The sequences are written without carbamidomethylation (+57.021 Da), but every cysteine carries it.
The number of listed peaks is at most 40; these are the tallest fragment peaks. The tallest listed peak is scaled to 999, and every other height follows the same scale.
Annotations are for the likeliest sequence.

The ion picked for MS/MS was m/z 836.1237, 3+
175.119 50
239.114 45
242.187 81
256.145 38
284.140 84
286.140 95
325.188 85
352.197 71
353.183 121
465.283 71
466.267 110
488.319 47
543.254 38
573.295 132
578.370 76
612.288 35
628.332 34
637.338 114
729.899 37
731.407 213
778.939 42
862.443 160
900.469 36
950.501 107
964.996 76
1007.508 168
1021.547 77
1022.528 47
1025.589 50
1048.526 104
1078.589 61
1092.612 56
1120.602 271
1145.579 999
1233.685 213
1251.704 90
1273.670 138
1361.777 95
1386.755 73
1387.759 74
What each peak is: none made
Peptide call: unassigned

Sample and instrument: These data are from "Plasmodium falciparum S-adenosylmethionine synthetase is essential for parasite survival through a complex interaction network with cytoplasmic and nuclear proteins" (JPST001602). Biotin labelling (50 µM); streptavidin bead enrichment; SP3 tryptic digestion; nanoLC on HSS-T3 C18 with a 40-min gradient; Orbitrap Exploris 480 positive-mode DDA Top10; label-free quantification in MaxQuant; three technical replicates. Recorded for this sample: organism: Plasmodium falciparum; strain: NF54; extract: streptavidin pull-down of biotinylated proteins; method: nanoLC-MS/MS Orbitrap Exploris 480 DDA positive mode. Protease for the digest: trypsin. The data were collected using HCD fragmentation.